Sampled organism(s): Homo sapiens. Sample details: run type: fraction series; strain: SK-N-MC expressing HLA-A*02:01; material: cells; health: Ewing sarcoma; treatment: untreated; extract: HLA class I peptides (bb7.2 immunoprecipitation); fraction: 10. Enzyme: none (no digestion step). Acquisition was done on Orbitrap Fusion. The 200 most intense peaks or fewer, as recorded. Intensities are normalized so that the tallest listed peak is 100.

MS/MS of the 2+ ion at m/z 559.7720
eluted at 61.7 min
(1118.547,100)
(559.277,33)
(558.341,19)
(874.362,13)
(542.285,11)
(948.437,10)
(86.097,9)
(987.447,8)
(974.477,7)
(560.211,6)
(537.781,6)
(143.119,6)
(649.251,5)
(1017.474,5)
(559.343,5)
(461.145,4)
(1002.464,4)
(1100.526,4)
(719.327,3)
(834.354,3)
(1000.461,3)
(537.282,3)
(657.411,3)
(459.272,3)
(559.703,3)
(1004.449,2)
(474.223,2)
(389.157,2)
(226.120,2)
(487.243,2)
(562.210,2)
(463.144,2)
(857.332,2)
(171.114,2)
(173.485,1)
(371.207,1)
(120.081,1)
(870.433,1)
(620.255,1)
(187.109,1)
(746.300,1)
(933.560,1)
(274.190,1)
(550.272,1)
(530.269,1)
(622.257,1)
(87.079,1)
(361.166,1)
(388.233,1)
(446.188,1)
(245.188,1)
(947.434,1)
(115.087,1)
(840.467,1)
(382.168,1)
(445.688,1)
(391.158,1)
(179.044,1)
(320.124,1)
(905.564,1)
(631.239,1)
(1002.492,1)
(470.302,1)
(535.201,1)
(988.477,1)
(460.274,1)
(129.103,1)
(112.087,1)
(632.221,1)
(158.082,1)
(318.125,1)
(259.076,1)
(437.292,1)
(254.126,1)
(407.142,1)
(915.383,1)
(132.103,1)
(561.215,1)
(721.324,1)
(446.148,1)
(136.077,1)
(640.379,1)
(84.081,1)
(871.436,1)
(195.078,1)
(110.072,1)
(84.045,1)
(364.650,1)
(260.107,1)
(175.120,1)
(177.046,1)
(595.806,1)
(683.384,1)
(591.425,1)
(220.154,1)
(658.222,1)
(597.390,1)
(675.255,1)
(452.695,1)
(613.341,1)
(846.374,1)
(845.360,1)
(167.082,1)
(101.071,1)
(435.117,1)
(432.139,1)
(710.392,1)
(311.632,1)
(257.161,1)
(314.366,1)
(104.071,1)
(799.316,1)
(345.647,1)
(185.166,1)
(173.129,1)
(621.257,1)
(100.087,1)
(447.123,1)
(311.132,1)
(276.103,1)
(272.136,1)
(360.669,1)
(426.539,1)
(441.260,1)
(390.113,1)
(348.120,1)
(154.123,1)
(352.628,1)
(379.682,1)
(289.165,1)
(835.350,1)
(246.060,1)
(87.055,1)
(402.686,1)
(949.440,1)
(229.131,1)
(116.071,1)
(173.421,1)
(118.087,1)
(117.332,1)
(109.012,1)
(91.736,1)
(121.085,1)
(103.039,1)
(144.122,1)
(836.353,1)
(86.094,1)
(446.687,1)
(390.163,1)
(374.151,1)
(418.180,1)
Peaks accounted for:
- 84.045: imm(Q-NH3)
- 86.097: imm(L/I)
- 87.055: imm(N)
- 101.071: a1+
- 132.103: y1+
- 245.188: y2+
- 260.107: b2+
- 407.142: b3+
- 470.302: y4+
- 535.201: b4+
- 621.257: a5+
- 631.239: b5-H2O+
- 632.221: b5-NH3+
- 649.251: b5+
- 746.300: b6+
- 857.332: b7-NH3+
- 874.362: b7+
- 987.447: b8+
- 1118.547: precursor+
Candidate: QMM(+15.99)QNPQIL
Estimated confidence: 0.70
Runners-up: QM(+15.99)MQNPQIL (0.20)
Source protein: Nucleosome assembly protein 1-like 1 (NAP1L1, P55209)
Organism: Homo sapiens
Neutral mass: 1117.529 Da